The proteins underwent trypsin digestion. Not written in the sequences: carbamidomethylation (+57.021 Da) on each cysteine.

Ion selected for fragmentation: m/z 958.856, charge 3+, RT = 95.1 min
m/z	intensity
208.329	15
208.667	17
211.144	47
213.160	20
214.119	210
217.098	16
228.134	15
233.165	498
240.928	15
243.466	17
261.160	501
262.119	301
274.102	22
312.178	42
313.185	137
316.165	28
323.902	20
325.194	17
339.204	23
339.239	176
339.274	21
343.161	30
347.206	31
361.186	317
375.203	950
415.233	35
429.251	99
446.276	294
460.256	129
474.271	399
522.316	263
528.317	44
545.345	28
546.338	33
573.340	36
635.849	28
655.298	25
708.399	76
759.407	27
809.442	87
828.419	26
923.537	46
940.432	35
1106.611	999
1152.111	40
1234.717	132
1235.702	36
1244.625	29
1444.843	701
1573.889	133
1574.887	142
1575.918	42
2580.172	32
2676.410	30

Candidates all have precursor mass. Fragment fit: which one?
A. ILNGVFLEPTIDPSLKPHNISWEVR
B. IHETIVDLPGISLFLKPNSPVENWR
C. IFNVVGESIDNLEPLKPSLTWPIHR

IFNVVGESIDNLEPLKPSLTWPIHR, option C.

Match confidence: 0.99
Interpreted peaks:
| m/z | ion |
|---|---|
| 1106.611 | y9 |
| 375.203 | b3 |
| 1444.843 | y12 |
| 261.160 | b2 |
| 233.165 | a2 |
| 474.271 | b4 |
| 361.186 | FNV internal |
| 262.119 | FN internal |
| 446.276 | a4 |
| 522.316 | y4 |
| 214.119 | NV internal |
| 339.239 | PLK internal |
| 1574.887 | y13 isotope |
| 313.185 | NVV internal |
| 1573.889 | y13 |
| 1234.717 | y10 |
| 460.256 | FNVV internal |
| 809.442 | y6 |
| 708.399 | y5 |
| 211.144 | PL internal |
| 312.178 | y2 |
| 1235.702 | y10 isotope |
| 573.340 | b5 |
| 347.206 | a3 |
| 343.161 | IDN internal |
| 545.345 | a5 |
| 759.407 | b7 |
| 828.419 | b8-H2O |
| 274.102 | GES internal |
| 228.134 | NL internal |